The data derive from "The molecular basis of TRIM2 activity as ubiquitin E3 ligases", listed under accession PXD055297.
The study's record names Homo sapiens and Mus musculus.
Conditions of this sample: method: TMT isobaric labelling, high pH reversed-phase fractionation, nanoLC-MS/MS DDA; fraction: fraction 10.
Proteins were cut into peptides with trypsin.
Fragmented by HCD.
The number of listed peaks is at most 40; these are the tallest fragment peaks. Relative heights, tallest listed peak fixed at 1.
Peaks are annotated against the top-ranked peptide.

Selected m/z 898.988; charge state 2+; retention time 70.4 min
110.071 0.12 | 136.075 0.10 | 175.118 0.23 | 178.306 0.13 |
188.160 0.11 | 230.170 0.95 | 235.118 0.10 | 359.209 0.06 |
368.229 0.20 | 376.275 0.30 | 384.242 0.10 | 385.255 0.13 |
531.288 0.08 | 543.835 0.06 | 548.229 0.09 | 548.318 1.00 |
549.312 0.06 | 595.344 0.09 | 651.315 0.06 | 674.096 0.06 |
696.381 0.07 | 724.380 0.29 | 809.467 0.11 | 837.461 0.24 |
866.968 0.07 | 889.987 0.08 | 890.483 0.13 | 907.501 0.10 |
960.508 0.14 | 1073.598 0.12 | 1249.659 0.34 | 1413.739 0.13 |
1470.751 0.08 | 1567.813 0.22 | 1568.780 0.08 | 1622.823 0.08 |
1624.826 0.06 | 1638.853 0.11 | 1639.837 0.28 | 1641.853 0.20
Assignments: 175.118: y1, 385.255: y3, 548.318: y4, 960.508: y8, 1073.598: y9, 1413.739: y12, 1470.751: y13, 384.242: b2, 595.344: b4, 724.380: b5, 837.461: b6, 1249.659: b10, 368.229: y3-NH3, 531.288: y4-NH3, 696.381: a5, 809.467: a6, 889.987: precursor-H2O++, 890.483: precursor-NH3++, 136.075: imm(Y), 230.170: intact tag
Candidate: [+229.1629]-PGPNELPLSDYPLR
Estimated confidence: 99%
Theoretical neutral mass: 1795.9671 Da; Cleavages seen: 8 of 13; Protein match: DENN domain-containing protein 5B (Dennd5b, A2RSQ0); Protein's organism: Mus musculus; Stretches of unproven order: P3-N4, P7-D10, P12-L13